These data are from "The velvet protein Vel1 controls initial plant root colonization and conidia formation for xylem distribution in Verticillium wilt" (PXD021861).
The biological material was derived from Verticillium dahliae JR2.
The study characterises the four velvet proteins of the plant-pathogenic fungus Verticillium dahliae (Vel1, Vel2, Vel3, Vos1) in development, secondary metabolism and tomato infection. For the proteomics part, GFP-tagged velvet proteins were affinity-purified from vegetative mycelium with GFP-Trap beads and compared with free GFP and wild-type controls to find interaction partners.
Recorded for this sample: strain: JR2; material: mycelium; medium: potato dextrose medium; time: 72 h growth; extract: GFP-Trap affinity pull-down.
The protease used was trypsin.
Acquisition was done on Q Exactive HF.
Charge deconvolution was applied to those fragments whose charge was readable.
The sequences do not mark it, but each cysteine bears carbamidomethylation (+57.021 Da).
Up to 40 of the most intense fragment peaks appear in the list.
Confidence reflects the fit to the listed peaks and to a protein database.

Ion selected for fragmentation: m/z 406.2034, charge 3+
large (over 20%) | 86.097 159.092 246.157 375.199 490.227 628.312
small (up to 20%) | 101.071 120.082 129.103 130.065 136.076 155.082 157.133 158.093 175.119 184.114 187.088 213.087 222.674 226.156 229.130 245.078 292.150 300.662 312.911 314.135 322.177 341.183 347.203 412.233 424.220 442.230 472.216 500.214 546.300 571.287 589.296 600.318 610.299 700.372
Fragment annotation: {"y1": 175.119, "y2": 246.157, "y3": 375.199, "y4": 490.227, "y5": 589.296, "b2": 226.156, "b3": 341.183, "b4": 442.230, "b5": 628.312, "y1-17": 158.093, "y2-17": 229.130, "y4-18": 472.216, "y5-18": 571.287, "b4-18": 424.220, "b5-18": 610.299, "a5": 600.318, "internal PD": 213.087, "internal DE": 245.078, "internal PDT": 314.135, "internal PDTW": 500.214, "immonium W": 159.092}
Likeliest peptide: KPDTWVDEAR (prob. 0.99)
Modifications: none
Formula: C53H81N15O18
Calculated monoisotopic mass: 1215.5884 Da
Mass error: -0.0 ppm
Stretches of unproven order: K1-P2